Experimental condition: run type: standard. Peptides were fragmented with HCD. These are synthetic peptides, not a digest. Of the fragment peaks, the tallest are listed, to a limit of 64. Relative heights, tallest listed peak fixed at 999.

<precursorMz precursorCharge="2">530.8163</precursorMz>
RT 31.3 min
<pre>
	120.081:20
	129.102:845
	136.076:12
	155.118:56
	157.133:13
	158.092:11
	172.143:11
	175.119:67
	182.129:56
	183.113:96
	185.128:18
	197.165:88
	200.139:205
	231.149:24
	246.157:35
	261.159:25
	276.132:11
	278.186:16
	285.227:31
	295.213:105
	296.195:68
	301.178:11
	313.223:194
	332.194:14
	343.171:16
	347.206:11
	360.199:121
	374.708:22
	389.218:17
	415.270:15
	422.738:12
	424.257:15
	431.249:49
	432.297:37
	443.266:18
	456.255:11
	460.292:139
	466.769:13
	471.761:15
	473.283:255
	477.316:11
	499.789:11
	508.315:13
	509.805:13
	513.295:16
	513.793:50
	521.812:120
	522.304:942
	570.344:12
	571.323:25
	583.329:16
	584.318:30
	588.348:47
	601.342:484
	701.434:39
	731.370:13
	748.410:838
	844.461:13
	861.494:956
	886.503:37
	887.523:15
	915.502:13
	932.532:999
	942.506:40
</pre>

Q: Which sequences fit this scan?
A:
1. KALFQLNAR (confidence 99%)

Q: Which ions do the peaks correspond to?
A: y8 at 932.53, y7 at 861.49, parent-NH3++ at 522.30, y6 at 748.41, y5 at 601.34, y4 at 473.28, b2 at 200.14, b3 at 313.22, b4 at 460.29, y3 at 360.20, parent-H2O++ at 521.81, b3-H2O at 295.21, b2-NH3 at 183.11, b3-NH3 at 296.20, y1 at 175.12, b2-H2O at 182.13, y7++ at 431.25, b5 at 588.35, b6 at 701.43, a4 at 432.30, y2 at 246.16, a3 at 285.23, y5-NH3 at 584.32, b5-NH3 at 571.32, int. LF at 261.16, y6++ at 374.71, imm. F at 120.08, b4-NH3 at 443.27, int. AL at 185.13, int. LFQ at 389.22, y3-NH3 at 343.17, int. ALF at 332.19, y8-NH3 at 915.50, y7-NH3 at 844.46, y8++ at 466.77, int. AL-CO at 157.13, y7-NH3++ at 422.74, b5-H2O at 570.34, int. FQ at 276.13, y4-NH3 at 456.26, y1-NH3 at 158.09, a2 at 172.14, y5++ at 301.18